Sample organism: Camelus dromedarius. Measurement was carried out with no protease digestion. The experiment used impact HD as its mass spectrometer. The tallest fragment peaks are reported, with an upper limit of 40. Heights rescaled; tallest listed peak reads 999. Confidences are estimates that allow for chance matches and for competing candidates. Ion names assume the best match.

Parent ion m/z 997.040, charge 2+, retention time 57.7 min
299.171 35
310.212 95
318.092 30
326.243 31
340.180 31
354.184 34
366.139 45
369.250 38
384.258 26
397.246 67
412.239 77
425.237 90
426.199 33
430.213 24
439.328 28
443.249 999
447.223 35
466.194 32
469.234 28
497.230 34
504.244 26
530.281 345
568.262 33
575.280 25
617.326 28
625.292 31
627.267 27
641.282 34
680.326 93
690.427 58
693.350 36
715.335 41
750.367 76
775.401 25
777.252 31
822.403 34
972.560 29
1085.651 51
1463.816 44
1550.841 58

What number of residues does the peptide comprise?
Residue count: 19.

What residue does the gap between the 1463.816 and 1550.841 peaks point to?
Observed difference: 87.025. Matching residue: serine (S). Residue mass: 87.032.

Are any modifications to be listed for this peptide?
No modifications to list.

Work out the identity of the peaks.
299.171 = GQI internal; 310.212 = PVI internal; 326.243 = b3; 397.246 = SPVI internal; 425.237 = y4-H2O; 439.328 = b4; 443.249 = y4; 447.223 = YSPV internal; 530.281 = y5; 690.427 = b6; 693.350 = y6; 750.367 = y7; 972.560 = b9; 1085.651 = b10; 1463.816 = b14; 1550.841 = b15

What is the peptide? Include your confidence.
VIILNHPGQISAGYSPVID
Chance of being right: 99%

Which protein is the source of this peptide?
Elongation factor 1-alpha 2 (Cadr_000020842, A0A5N4CTU9), residues 387 to 405.